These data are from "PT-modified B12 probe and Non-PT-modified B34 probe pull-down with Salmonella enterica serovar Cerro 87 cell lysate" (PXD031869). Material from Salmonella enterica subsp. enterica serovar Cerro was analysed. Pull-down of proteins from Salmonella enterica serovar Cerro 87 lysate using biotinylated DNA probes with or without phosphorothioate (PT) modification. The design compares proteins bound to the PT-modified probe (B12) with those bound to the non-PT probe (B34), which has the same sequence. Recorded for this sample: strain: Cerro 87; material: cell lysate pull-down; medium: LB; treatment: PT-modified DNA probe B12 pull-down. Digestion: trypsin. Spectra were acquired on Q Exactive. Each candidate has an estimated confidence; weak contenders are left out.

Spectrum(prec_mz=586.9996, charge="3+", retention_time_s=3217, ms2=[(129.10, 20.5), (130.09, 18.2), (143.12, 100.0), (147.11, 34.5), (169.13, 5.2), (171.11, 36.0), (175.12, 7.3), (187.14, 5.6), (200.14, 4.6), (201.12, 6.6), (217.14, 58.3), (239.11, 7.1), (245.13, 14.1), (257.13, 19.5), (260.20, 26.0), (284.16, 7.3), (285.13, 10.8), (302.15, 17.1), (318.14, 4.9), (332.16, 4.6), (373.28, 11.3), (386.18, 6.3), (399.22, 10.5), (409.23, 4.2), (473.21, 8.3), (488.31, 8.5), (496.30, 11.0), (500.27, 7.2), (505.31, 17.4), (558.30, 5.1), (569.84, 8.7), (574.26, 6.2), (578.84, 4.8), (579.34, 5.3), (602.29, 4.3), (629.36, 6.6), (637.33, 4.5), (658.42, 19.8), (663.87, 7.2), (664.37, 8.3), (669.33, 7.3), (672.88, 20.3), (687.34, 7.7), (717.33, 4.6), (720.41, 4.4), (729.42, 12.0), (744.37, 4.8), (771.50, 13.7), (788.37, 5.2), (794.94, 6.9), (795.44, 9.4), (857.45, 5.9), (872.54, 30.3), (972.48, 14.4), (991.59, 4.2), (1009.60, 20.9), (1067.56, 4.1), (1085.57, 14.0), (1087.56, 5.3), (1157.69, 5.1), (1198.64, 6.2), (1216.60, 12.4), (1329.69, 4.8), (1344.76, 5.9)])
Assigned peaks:
* 147.11 = y1
* 260.20 = y2
* 373.28 = y3
* 187.14 = y3++
* 488.31 = y4
* 658.42 = y6
* 771.50 = y7
* 872.54 = y8
* 1009.60 = y9
* 505.31 = y9++
* 578.84 = y10++
* 629.36 = y11++
* 1344.76 = y12
* 672.88 = y12++
* 729.42 = y13++
* 794.94 = y14++
* 171.11 = b2
* 302.15 = b3
* 129.10 = y1-H2O
* 130.09 = y1-NH3
* 991.59 = y9-H2O
* 496.30 = y9-H2O++
* 569.84 = y10-H2O++
* 663.87 = y12-H2O++
* 664.37 = y12-NH3++
* 720.41 = y13-H2O++
* 143.12 = a2
* 201.12 = int(IS)
* 217.14 = int(LM-CO)
* 239.11 = int(HT)
* 245.13 = int(LM)
* 285.13 = int(FH)
* 332.16 = int(MIS)
* 386.18 = int(TFH)
* 399.22 = int(LGLD)
* 473.21 = int(STFH)
* 579.34 = y10++ isotope
* 795.44 = y14++ isotope
First choice: GLMISTFHTLGLDIIK
Chance of being right: 99%
Molecular formula: C81H135N19O22S
Calculated monoisotopic mass: 1757.9750 Da
Explained intensity: 77%
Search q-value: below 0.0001
Order not shown by the fragments: G1-L2, G11-L12